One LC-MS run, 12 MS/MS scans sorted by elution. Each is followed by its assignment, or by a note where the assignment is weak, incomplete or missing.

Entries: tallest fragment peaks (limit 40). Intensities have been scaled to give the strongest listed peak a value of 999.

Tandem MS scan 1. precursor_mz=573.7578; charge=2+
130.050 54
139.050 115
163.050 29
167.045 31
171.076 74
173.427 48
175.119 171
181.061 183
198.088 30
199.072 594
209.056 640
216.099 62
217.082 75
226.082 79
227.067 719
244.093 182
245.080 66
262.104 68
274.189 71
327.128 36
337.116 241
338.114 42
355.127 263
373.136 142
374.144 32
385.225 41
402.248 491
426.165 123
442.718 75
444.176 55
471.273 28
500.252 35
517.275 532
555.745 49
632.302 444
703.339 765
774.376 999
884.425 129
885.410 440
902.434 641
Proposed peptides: {"[Acetyl]-DSQAADDQVR": "85%", "anything else": "15%"}
Calculated mass: 1145.4949 Da; Share of listed intensity explained: 74%; Protein: Major outer membrane protein (HMPREF0397_1003, D5RCR8); Residues the ladder does not order: D1-S2
Matched peaks:
130.050 54 a1
139.050 115 unassigned
163.050 29 unassigned
167.045 31 unassigned
171.076 74 unassigned
173.427 48 unassigned
175.119 171 y1
181.061 183 unassigned
198.088 30 internal-SQ-H2O
199.072 594 unassigned
209.056 640 unassigned
216.099 62 internal-SQ
217.082 75 a2
226.082 79 unassigned
227.067 719 b2-H2O
244.093 182 internal-DQ
245.080 66 b2
262.104 68 unassigned
274.189 71 y2
327.128 36 unassigned
337.116 241 unassigned
338.114 42 unassigned
355.127 263 b3-H2O
373.136 142 b3
374.144 32 unassigned
385.225 41 y3-NH3
402.248 491 y3
426.165 123 b4-H2O
442.718 75 y8-H2O++
444.176 55 b4
471.273 28 unassigned
500.252 35 y4-NH3
517.275 532 y4
555.745 49 unassigned
632.302 444 y5
703.339 765 y6
774.376 999 y7
884.425 129 y8-H2O
885.410 440 y8-NH3
902.434 641 y8

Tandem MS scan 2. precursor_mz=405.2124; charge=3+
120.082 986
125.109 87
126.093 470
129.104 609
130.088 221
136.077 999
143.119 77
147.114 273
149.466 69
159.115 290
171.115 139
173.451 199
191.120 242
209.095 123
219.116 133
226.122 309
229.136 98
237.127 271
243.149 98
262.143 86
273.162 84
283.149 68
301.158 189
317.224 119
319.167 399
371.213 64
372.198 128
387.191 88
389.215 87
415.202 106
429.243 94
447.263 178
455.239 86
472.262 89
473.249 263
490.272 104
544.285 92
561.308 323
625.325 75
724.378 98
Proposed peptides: {"[Acetyl]-KFATYNKGDK": "90%"}
Calculated mass: 1212.6139 Da; Share of listed intensity explained: 72%; Protein: Major outer membrane protein (HMPREF0397_1003, D5RCR8); Residues the ladder does not order: F2-T4
Matched peaks:
120.082 986 Imm-F
125.109 87 unassigned
126.093 470 unassigned
129.104 609 y1-H2O
130.088 221 y1-NH3
136.077 999 Imm-Y
143.119 77 a1
147.114 273 y1
149.466 69 unassigned
159.115 290 unassigned
171.115 139 b1
173.451 199 unassigned
191.120 242 internal-FA-CO
209.095 123 unassigned
219.116 133 internal-FA
226.122 309 unassigned
229.136 98 unassigned
237.127 271 b4-NH3++
243.149 98 internal-NK
262.143 86 y2
273.162 84 unassigned
283.149 68 unassigned
301.158 189 b2-NH3
317.224 119 unassigned
319.167 399 y3
371.213 64 b3-H2O
372.198 128 b3-NH3
387.191 88 unassigned
389.215 87 unassigned
415.202 106 internal-NKGD
429.243 94 unassigned
447.263 178 y4
455.239 86 unassigned
472.262 89 b4-H2O
473.249 263 b4-NH3
490.272 104 b4
544.285 92 y5-NH3
561.308 323 y5
625.325 75 unassigned
724.378 98 y6

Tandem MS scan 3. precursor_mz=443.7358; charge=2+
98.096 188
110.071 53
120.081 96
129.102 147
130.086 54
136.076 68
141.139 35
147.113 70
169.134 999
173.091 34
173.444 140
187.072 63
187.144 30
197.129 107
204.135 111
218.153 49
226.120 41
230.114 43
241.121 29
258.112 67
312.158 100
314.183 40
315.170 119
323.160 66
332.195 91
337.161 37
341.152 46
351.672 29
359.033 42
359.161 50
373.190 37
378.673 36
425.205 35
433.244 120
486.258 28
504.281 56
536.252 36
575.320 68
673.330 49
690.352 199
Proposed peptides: {"[Delta:H(2)C(2)]-AVDAATQGK": "85%", "anything else": "15%"}
Calculated mass: 885.4556 Da; Share of listed intensity explained: 69%; Protein: Outer membrane protein transport protein, Ompp1/FadL/TodX family (HMPREF0397_0080, D5RA45); Residues the ladder does not order: A1-V2
Matched peaks:
98.096 188 unassigned
110.071 53 unassigned
120.081 96 unassigned
129.102 147 y1-H2O
130.086 54 y1-NH3
136.076 68 unassigned
141.139 35 unassigned
147.113 70 y1
169.134 999 a2
173.091 34 unassigned
173.444 140 unassigned
187.072 63 internal-DA
187.144 30 unassigned
197.129 107 b2
204.135 111 y2
218.153 49 unassigned
226.120 41 unassigned
230.114 43 internal-TQ
241.121 29 unassigned
258.112 67 internal-DAA
312.158 100 b3
314.183 40 y3-H2O
315.170 119 y3-NH3
323.160 66 unassigned
332.195 91 y3
337.161 37 y7-NH3++
341.152 46 unassigned
351.672 29 unassigned
359.033 42 unassigned
359.161 50 internal-DAAT
373.190 37 unassigned
378.673 36 unassigned
425.205 35 unassigned
433.244 120 y4
486.258 28 unassigned
504.281 56 y5
536.252 36 unassigned
575.320 68 y6
673.330 49 unassigned
690.352 199 y7

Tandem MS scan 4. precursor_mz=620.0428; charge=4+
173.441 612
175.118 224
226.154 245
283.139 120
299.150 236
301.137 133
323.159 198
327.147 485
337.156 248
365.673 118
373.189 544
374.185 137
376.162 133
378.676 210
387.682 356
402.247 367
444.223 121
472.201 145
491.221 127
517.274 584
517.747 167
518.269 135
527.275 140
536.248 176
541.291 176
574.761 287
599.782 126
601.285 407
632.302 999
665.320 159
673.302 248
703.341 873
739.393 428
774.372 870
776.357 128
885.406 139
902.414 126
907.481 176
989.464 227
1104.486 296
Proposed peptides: {"TRN[Deamidated]YHTLM[Oxidation]NPKDSQAADDQVR": "95%"}
Calculated mass: 2476.1401 Da; Share of listed intensity explained: 63%; Protein: Major outer membrane protein (HMPREF0397_1003, D5RCR8); Residues the ladder does not order: T1-N3, P10-K11, S13-Q14, Q19-V20
Matched peaks:
173.441 612 unassigned
175.118 224 y1
226.154 245 internal-PK
283.139 120 unassigned
299.150 236 unassigned
301.137 133 unassigned
323.159 198 unassigned
327.147 485 unassigned
337.156 248 b5++
365.673 118 unassigned
373.189 544 b3
374.185 137 unassigned
376.162 133 unassigned
378.676 210 b6-H2O++
387.682 356 b6++
402.247 367 y3
444.223 121 b7++
472.201 145 unassigned
491.221 127 unassigned
517.274 584 y4
517.747 167 b8++
518.269 135 unassigned
527.275 140 unassigned
536.248 176 b4
541.291 176 unassigned
574.761 287 b9++
599.782 126 unassigned
601.285 407 unassigned
632.302 999 y5
665.320 159 y12++
673.302 248 b5
703.341 873 y6
739.393 428 unassigned
774.372 870 y7
776.357 128 unassigned
885.406 139 y8-NH3
902.414 126 unassigned
907.481 176 unassigned
989.464 227 y9
1104.486 296 y10

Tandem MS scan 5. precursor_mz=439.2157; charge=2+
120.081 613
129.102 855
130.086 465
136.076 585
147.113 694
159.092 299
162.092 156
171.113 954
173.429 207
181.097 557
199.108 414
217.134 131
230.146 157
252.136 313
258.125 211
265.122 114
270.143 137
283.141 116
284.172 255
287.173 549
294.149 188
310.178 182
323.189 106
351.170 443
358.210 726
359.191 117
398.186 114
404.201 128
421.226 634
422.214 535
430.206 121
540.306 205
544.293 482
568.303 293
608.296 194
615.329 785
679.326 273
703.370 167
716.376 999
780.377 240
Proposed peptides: {"PTAWAGM[Oxidation]K": "99%"}
Calculated mass: 876.4164 Da; Share of listed intensity explained: 69%; Protein: Major outer membrane protein (HMPREF0397_1003, D5RCR8); Residues the ladder does not order: none
Matched peaks:
120.081 613 unassigned
129.102 855 y1-H2O
130.086 465 y1-NH3
136.076 585 unassigned
147.113 694 y1
159.092 299 Imm-W
162.092 156 unassigned
171.113 954 a2
173.429 207 unassigned
181.097 557 b2-H2O
199.108 414 b2
217.134 131 unassigned
230.146 157 unassigned
252.136 313 b3-H2O
258.125 211 unassigned
265.122 114 unassigned
270.143 137 b3
283.141 116 unassigned
284.172 255 unassigned
287.173 549 y3-CH4SO
294.149 188 y2
310.178 182 unassigned
323.189 106 unassigned
351.170 443 y3
358.210 726 y4-CH4SO
359.191 117 unassigned
398.186 114 unassigned
404.201 128 unassigned
421.226 634 unassigned
422.214 535 y4
430.206 121 precursor-H2O++
540.306 205 unassigned
544.293 482 y5-CH4SO
568.303 293 unassigned
608.296 194 y5
615.329 785 y6-CH4SO
679.326 273 y6
703.370 167 unassigned
716.376 999 y7-CH4SO
780.377 240 y7

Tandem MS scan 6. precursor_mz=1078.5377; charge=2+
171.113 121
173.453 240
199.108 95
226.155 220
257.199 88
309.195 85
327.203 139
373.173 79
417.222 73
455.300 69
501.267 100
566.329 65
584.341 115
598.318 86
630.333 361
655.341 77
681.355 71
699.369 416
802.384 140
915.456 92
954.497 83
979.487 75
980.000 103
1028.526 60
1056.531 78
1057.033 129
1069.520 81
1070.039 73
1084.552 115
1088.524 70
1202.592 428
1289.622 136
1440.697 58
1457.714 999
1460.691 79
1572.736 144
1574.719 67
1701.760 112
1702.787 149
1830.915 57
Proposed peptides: {"TPKKEDPASPW[Trp->Kynurenin]LGDNVNAGR": "85%", "anything else": "15%"}
Calculated mass: 2155.0658 Da; Share of listed intensity explained: 80%; Protein: Major outer membrane protein (HMPREF0397_1003, D5RCR8); Residues the ladder does not order: T1-P2, P7-A8, P10-W11, G13-D14, N15-V16, N17-R20
Matched peaks:
171.113 121 a2
173.453 240 unassigned
199.108 95 b2
226.155 220 internal-PK
257.199 88 internal-KK
309.195 85 b3-H2O
327.203 139 b3
373.173 79 internal-KED
417.222 73 y4
455.300 69 b4
501.267 100 internal-KKED
566.329 65 b5-H2O
584.341 115 b5
598.318 86 internal-PKKED
630.333 361 y6
655.341 77 unassigned
681.355 71 b6-H2O
699.369 416 b6
802.384 140 y8
915.456 92 y9
954.497 83 b9
979.487 75 y18++
980.000 103 unassigned
1028.526 60 unassigned
1056.531 78 unassigned
1057.033 129 unassigned
1069.520 81 precursor-H2O++
1070.039 73 precursor-NH3++
1084.552 115 unassigned
1088.524 70 y10-NH3
1202.592 428 y11
1289.622 136 y12
1440.697 58 y14-NH3
1457.714 999 y14
1460.691 79 unassigned
1572.736 144 y15
1574.719 67 unassigned
1701.760 112 y16
1702.787 149 unassigned
1830.915 57 unassigned

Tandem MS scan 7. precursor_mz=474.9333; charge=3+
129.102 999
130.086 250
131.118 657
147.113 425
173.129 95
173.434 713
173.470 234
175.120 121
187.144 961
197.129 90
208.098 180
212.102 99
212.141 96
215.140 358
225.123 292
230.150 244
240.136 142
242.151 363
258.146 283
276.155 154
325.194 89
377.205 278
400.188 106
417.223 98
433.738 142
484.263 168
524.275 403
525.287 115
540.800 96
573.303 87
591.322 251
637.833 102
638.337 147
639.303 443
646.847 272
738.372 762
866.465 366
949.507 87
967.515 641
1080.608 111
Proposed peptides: {"LQTLTKVN[Deamidated]FTEK": "99%"}
Calculated mass: 1421.7766 Da; Share of listed intensity explained: 75%; Protein: Major outer membrane protein (HMPREF0397_1003, D5RCR8); Residues the ladder does not order: L1-Q2
Matched peaks:
129.102 999 y1-H2O
130.086 250 y1-NH3
131.118 657 unassigned
147.113 425 y1
173.129 95 unassigned
173.434 713 unassigned
173.470 234 unassigned
175.120 121 unassigned
187.144 961 internal-TL-CO
197.129 90 internal-TL-H2O
208.098 180 unassigned
212.102 99 unassigned
212.141 96 internal-TK-H2O
215.140 358 internal-TL
225.123 292 b2-NH3
230.150 244 internal-TK
240.136 142 unassigned
242.151 363 b2
258.146 283 y2-H2O
276.155 154 y2
325.194 89 b3-H2O
377.205 278 y3
400.188 106 unassigned
417.223 98 unassigned
433.738 142 y7++
484.263 168 y8++
524.275 403 y4
525.287 115 unassigned
540.800 96 y9++
573.303 87 unassigned
591.322 251 y10++
637.833 102 unassigned
638.337 147 unassigned
639.303 443 y5
646.847 272 y11-NH3++
738.372 762 y6
866.465 366 y7
949.507 87 y8-H2O
967.515 641 y8
1080.608 111 y9

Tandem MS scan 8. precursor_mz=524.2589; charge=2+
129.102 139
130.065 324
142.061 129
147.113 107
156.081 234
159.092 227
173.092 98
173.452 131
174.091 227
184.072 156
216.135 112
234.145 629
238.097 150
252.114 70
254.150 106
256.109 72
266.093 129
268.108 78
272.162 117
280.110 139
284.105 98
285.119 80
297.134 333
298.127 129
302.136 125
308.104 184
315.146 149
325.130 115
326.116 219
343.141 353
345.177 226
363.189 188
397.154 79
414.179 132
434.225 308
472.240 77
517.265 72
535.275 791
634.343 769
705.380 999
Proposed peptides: {"[Acetyl]-NWAVTAESK": "55%", "anything else": "45%"}
Matched peaks:
129.102 139 y1-H2O
130.065 324 unassigned
142.061 129 unassigned
147.113 107 y1
156.081 234 unassigned
159.092 227 Imm-W
173.092 98 internal-TA
173.452 131 unassigned
174.091 227 unassigned
184.072 156 unassigned
216.135 112 y2-H2O
234.145 629 y2
238.097 150 unassigned
252.114 70 unassigned
254.150 106 internal-AVT-H2O
256.109 72 unassigned
266.093 129 unassigned
268.108 78 unassigned
272.162 117 internal-AVT
280.110 139 unassigned
284.105 98 unassigned
285.119 80 unassigned
297.134 333 unassigned
298.127 129 unassigned
302.136 125 internal-TAE
308.104 184 unassigned
315.146 149 a2
325.130 115 b2-H2O
326.116 219 b2-NH3
343.141 353 b2
345.177 226 y3-H2O
363.189 188 y3
397.154 79 b3-NH3
414.179 132 b3
434.225 308 y4
472.240 77 unassigned
517.265 72 y5-H2O
535.275 791 y5
634.343 769 y6
705.380 999 y7

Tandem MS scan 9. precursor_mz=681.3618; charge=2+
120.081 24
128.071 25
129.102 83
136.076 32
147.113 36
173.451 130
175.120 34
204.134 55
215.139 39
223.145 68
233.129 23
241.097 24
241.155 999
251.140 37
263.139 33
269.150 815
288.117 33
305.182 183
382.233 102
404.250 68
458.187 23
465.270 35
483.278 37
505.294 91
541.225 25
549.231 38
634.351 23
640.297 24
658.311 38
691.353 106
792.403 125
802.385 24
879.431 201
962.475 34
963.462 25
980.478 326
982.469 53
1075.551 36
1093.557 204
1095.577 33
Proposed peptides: {"[Delta:H(2)C(2)]-ELLTSTGETVTGK": "85%", "anything else": "15%"}
Calculated mass: 1360.7086 Da; Share of listed intensity explained: 86%; Protein: Autotransporter beta-domain protein (HMPREF0397_2106, D5RFX1); Residues the ladder does not order: E1-L2
Matched peaks:
120.081 24 unassigned
128.071 25 a1
129.102 83 y1-H2O
136.076 32 unassigned
147.113 36 y1
173.451 130 unassigned
175.120 34 unassigned
204.134 55 y2
215.139 39 internal-LT
223.145 68 unassigned
233.129 23 unassigned
241.097 24 unassigned
241.155 999 a2
251.140 37 b2-H2O
263.139 33 unassigned
269.150 815 b2
288.117 33 internal-TGE
305.182 183 y3
382.233 102 b3
404.250 68 y4
458.187 23 unassigned
465.270 35 b4-H2O
483.278 37 b4
505.294 91 y5
541.225 25 unassigned
549.231 38 unassigned
634.351 23 y6
640.297 24 unassigned
658.311 38 unassigned
691.353 106 y7
792.403 125 y8
802.385 24 unassigned
879.431 201 y9
962.475 34 y10-H2O
963.462 25 y10-NH3
980.478 326 y10
982.469 53 unassigned
1075.551 36 y11-H2O
1093.557 204 y11
1095.577 33 unassigned

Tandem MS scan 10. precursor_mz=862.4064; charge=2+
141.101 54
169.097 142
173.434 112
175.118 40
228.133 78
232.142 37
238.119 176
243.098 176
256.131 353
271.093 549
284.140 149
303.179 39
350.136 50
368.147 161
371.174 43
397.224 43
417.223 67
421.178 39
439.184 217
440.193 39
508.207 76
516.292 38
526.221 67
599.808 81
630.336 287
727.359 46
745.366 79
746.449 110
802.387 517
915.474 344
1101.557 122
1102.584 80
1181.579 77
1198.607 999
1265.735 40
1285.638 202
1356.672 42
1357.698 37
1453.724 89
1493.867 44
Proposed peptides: {"[Delta:H(2)C(2)]-EDPASPWLGDNVNAGR": "85%", "anything else": "15%"}
Calculated mass: 1722.7962 Da; Share of listed intensity explained: 91%; Protein: Major outer membrane protein (HMPREF0397_1003, D5RCR8); Residues the ladder does not order: E1-D2
Matched peaks:
141.101 54 internal-PA-CO
169.097 142 internal-PA
173.434 112 unassigned
175.118 40 y1
228.133 78 unassigned
232.142 37 y2
238.119 176 internal-PAS-H2O
243.098 176 a2
256.131 353 internal-PAS
271.093 549 b2
284.140 149 internal-PW
303.179 39 y3
350.136 50 b3-H2O
368.147 161 b3
371.174 43 internal-SPW
397.224 43 internal-PWL
417.223 67 y4
421.178 39 b4-H2O
439.184 217 b4
440.193 39 unassigned
508.207 76 b5-H2O
516.292 38 y5
526.221 67 b5
599.808 81 y11++
630.336 287 y6
727.359 46 y14++
745.366 79 y7
746.449 110 unassigned
802.387 517 y8
915.474 344 y9
1101.557 122 y10
1102.584 80 unassigned
1181.579 77 y11-NH3
1198.607 999 y11
1265.735 40 unassigned
1285.638 202 y12
1356.672 42 y13
1357.698 37 unassigned
1453.724 89 y14
1493.867 44 unassigned

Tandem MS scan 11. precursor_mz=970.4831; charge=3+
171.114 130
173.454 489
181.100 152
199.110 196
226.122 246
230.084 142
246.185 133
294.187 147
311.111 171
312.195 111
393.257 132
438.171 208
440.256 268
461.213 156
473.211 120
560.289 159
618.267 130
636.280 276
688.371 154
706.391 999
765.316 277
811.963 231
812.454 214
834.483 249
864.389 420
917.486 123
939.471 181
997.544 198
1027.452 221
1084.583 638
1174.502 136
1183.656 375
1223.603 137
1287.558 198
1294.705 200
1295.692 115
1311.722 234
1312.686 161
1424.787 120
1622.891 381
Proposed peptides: {"[Formyl]-DSNKYEVYM[Oxidation]LPTLQVSYKPTDFVK": "85%", "anything else": "15%"}
Calculated mass: 2908.4205 Da; Share of listed intensity explained: 77%; Protein: Major outer membrane protein (HMPREF0397_1003, D5RCR8); Residues the ladder does not order: D1-K4, P11-T12, P19-D21, V23-K24
Matched peaks:
171.114 130 internal-PT-CO
173.454 489 unassigned
181.100 152 internal-PT-H2O
199.110 196 internal-PT
226.122 246 unassigned
230.084 142 unassigned
246.185 133 y2
294.187 147 internal-LPT-H2O
311.111 171 internal-YM[Oxidation]
312.195 111 internal-LPT
393.257 132 y3
438.171 208 unassigned
440.256 268 internal-PTLQ
461.213 156 internal-PTDF
473.211 120 b4
560.289 159 unassigned
618.267 130 b5-H2O
636.280 276 b5
688.371 154 y6-H2O
706.391 999 y6
765.316 277 b6
811.963 231 y14++
812.454 214 unassigned
834.483 249 y7
864.389 420 b7
917.486 123 unassigned
939.471 181 unassigned
997.544 198 y8
1027.452 221 b8
1084.583 638 y9
1174.502 136 b9
1183.656 375 y10
1223.603 137 unassigned
1287.558 198 b10
1294.705 200 y11-NH3
1295.692 115 unassigned
1311.722 234 y11
1312.686 161 unassigned
1424.787 120 y12
1622.891 381 y14

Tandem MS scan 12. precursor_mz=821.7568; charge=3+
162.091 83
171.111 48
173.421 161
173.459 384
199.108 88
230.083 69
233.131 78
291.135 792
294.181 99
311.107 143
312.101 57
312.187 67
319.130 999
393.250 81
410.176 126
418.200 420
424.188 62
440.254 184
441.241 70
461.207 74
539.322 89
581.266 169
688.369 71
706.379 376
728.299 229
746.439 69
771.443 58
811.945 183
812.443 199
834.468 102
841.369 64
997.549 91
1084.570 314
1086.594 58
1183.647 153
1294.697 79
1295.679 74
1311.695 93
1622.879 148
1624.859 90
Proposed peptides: {"[Delta:H(2)C(2)]-YEVYM[Oxidation]LPTLQVSYKPTDFVK": "90%"}
Calculated mass: 2462.2443 Da; Share of listed intensity explained: 79%; Protein: Major outer membrane protein (HMPREF0397_1003, D5RCR8); Residues the ladder does not order: Y1-E2, P7-L9, P15-D17, F18-K20
Matched peaks:
162.091 83 a1
171.111 48 internal-PT-CO
173.421 161 unassigned
173.459 384 unassigned
199.108 88 internal-PT
230.083 69 unassigned
233.131 78 unassigned
291.135 792 a2
294.181 99 unassigned
311.107 143 internal-YM[Oxidation]
312.101 57 unassigned
312.187 67 unassigned
319.130 999 b2
393.250 81 y3
410.176 126 internal-VYM[Oxidation]
418.200 420 b3
424.188 62 internal-YM[Oxidation]L
440.254 184 internal-PTLQ
441.241 70 unassigned
461.207 74 internal-PTDF
539.322 89 internal-PTLQV
581.266 169 b4
688.369 71 y6-H2O
706.379 376 y6
728.299 229 b5
746.439 69 unassigned
771.443 58 unassigned
811.945 183 y14++
812.443 199 y14++ M+1
834.468 102 y7
841.369 64 b6
997.549 91 y8
1084.570 314 y9
1086.594 58 unassigned
1183.647 153 y10
1294.697 79 unassigned
1295.679 74 unassigned
1311.695 93 y11
1622.879 148 y14
1624.859 90 unassigned

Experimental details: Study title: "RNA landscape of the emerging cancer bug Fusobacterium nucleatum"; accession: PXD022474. Taxon: Fusobacterium nucleatum subsp. nucleatum ATCC 23726. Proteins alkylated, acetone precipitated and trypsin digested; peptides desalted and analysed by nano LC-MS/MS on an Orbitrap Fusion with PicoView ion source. Recorded for this sample: strain: ATCC 23726. Proteolytic enzyme: trypsin. Run on Orbitrap Fusion, fragmented with HCD.